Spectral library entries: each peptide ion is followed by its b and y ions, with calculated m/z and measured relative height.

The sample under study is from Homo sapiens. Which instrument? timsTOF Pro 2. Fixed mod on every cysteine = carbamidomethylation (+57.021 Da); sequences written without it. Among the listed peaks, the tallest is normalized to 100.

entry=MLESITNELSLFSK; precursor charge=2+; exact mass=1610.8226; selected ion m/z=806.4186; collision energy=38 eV
mz	Relative intensity	label
234.145	15	y2
245.132	100	b2
374.174	65	b3
381.213	52	y3
461.206	46	b4
494.297	49	y4
574.291	37	b5
581.329	55	y5
675.338	41	b6
694.413	52	y6
789.381	17	b7
823.456	18	y7
918.424	19	b8
937.499	35	y8
1038.547	40	y9
1118.540	8	b10
1151.631	19	y10
1238.663	10	y11
1367.705	26	y12
1480.789	21	y13

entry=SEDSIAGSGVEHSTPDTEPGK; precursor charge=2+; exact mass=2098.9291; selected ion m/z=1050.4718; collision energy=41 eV
mz	Relative intensity	label
301.187	22	y3
332.109	61	b3
532.225	100	b5
603.262	46	b6
743.357	57	y7

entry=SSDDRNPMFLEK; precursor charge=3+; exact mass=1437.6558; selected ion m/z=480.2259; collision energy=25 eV
mz	Relative intensity	label
276.155	15	y2
382.704	22	y6 2+
389.239	17	y3
517.776	27	y8 2+
536.308	21	y4
575.290	29	y9 2+
632.803	100	y10 2+
667.348	6	y5
675.269	24	b6
676.319	13	y11 2+
764.401	25	y6
903.362	7	b8

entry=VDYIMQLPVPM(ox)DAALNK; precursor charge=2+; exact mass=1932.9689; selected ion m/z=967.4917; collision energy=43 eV
mz	Relative intensity	label
374.240	9	y3
378.166	100	b3
445.277	36	y4
491.250	36	b4
622.291	34	b5
750.349	25	b6
863.433	9	b7
875.429	44	y8
960.486	46	b8
974.498	9	y9
1059.554	29	b9
1071.550	20	y10
1184.634	36	y11

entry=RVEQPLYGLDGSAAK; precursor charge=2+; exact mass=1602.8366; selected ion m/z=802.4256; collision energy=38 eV
mz	Relative intensity	label
385.219	39	b3
433.241	52	y5
513.278	27	b4
661.352	57	y7
718.373	47	y8
723.415	69	b6
886.478	100	b7
994.520	14	y10
1171.611	29	b10

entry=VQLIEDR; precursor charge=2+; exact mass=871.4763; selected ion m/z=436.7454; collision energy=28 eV
mz	Relative intensity	label
228.134	18	b2
290.146	12	y2
341.218	12	b3
419.188	46	y3
532.273	35	y4
645.357	100	y5
773.415	36	y6

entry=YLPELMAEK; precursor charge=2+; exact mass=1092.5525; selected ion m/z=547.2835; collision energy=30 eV
mz	Relative intensity	label
276.155	9	y2
277.155	4	b2
347.193	19	y3
478.233	19	y4
503.250	8	b4
591.317	38	y5
720.360	37	y6
817.412	100	y7
818.412	37	b7
930.496	8	y8

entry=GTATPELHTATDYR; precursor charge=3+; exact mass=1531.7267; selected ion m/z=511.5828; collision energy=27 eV
mz	Relative intensity	label
313.151	20	y5 2+
331.161	21	b4
338.182	75	y2
432.204	35	y7 2+
488.746	70	y8 2+
554.257	35	y4
601.794	83	y10 2+
625.294	52	y5
652.318	100	y11 2+
679.815	40	b13 2+
687.836	46	y12 2+
726.342	67	y6
863.401	30	y7

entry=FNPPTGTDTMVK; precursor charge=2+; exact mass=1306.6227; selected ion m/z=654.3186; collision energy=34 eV
mz	Relative intensity	label
246.181	97	y2
262.119	83	b2
359.171	100	b3
456.224	40	b4
478.269	88	y4
557.272	78	b5
593.296	84	y5
614.293	48	b6
694.344	74	y6
715.341	93	b7
751.365	93	y7
830.368	19	b8
852.413	93	y8
949.466	36	y9
1046.519	19	y10

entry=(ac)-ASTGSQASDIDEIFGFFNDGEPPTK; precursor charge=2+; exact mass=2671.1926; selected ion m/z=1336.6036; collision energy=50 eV
mz	Relative intensity	label
248.160	36	y2
345.213	41	y3
359.156	20	b4
442.266	100	y4
446.188	25	b5
574.247	21	b6
628.330	32	y6
645.284	41	b7
732.316	10	b8
847.343	20	b9
857.400	37	y8
960.427	35	b10
1004.468	32	y9
1208.558	10	y11
1317.580	20	b13
1355.627	22	y12

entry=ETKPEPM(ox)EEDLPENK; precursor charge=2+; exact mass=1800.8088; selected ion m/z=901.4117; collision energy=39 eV
mz	Relative intensity	label
261.156	72	y2
359.193	72	b3
456.245	81	b4
487.251	100	y4
600.335	57	y5
844.405	42	y7
1120.483	47	y9
1202.488	77	b10

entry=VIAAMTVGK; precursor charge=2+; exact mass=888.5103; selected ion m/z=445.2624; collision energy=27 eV
mz	Relative intensity	label
303.203	32	y3
404.250	52	y4
535.291	60	y5
606.328	77	y6
677.365	100	y7
790.449	67	y8

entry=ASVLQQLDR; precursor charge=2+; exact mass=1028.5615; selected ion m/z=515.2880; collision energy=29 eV
mz	Relative intensity	label
258.145	29	b3
290.146	25	y2
371.229	12	b4
403.230	31	y3
499.287	6	b5
531.289	69	y4
627.346	33	b6
659.347	100	y5
772.431	76	y6
855.457	28	b8
871.500	24	y7
958.532	5	y8

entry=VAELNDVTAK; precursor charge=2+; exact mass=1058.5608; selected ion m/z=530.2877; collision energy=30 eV
mz	Relative intensity	label
300.155	97	b3
319.198	42	y3
413.239	42	b4
418.266	39	y4
527.282	31	b5
533.293	43	y5
642.309	38	b6
647.336	100	y6
741.378	18	b7
760.420	60	y7
889.463	48	y8
960.500	79	y9